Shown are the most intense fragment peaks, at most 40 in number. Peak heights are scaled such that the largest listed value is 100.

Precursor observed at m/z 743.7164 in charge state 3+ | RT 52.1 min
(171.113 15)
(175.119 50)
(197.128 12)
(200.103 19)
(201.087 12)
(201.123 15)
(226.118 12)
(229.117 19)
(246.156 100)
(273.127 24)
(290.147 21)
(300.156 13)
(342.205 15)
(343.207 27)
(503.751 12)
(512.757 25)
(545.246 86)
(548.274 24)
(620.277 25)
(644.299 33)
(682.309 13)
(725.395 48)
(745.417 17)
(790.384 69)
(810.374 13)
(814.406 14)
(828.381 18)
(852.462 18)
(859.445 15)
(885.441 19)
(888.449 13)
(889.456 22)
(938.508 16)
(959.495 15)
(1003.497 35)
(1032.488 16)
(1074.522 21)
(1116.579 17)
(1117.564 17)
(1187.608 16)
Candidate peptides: {"QAAEAGTAQLTALNVGLGW[Oxidation]DAR": 0.40}
Neutral mass: 2228.127 Da
Matched peaks:
175.119,y1
246.156,y2
620.277,y5
790.384,y7
889.456,y8
1003.497,y9
1116.579,y10
1187.608,y11
200.103,b2
828.381,b9
545.246,y4-H2O
273.127,y4-H2O^2
682.309,b8-H2O
810.374,b9-H2O
171.113,int GL
201.087,int AE

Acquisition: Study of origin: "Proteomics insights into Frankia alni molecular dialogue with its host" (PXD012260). The specimen is from Frankia alni ACN14a. Recorded for this sample: strain: ACN14a. Proteins were cut into peptides with trypsin. Tandem mass spectra were obtained on Q Exactive.